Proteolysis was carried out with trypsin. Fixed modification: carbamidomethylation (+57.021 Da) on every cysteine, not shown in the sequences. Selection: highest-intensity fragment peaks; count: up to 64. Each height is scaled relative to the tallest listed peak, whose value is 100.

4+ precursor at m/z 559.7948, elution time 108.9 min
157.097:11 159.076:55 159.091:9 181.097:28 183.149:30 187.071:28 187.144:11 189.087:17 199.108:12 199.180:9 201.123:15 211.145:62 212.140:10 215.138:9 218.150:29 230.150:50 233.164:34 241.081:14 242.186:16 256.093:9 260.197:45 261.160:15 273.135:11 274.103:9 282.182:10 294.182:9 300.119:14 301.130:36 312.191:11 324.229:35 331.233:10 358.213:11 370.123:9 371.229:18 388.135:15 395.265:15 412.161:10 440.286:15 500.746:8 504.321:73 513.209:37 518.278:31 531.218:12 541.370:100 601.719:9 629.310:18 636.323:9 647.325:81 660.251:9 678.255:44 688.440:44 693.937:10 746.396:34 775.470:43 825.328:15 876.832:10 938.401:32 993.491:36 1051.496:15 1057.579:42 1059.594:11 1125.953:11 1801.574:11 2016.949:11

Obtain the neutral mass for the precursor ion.
With 1.00728 as the proton mass, (m/z − 1.00728) × 4 = 2235.150 Da.

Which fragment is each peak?
y_2-H2O	242.186
y_2	260.197
a_2	273.135
internal-PTL-H2O	294.182
b_2	301.130
internal-PTL	312.191
internal-EEE-H2O	370.123
y_3-H2O	371.229
internal-EEE	388.135
b_3-H2O	412.161
internal-LKPT	440.286
b_4-H2O	513.209
y_4	518.278
b_4	531.218
y_5-H2O	629.310
y_5	647.325
b_5-H2O	660.251
b_5	678.255
y_6	746.396
b_6	825.328
b_7	938.401
b_8	1051.496
y_9	1057.579

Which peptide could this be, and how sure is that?
  HYETM(+15.99)FILKPTLVEEEIK (confidence 99%)

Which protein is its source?
Small ribosomal subunit protein bS6 (rpsF, P56013, Helicobacter pylori), residues 3 to 20.

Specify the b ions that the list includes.
b2, b4, b5, b6, b7 and b8.

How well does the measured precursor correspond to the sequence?
m/z calculated: 559.7947. Resulting error: +0.2 ppm.

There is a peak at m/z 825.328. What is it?
The peak at m/z 825.328 is the ion b_6, which here means the first 6 residues (HYETMF), charge 1+.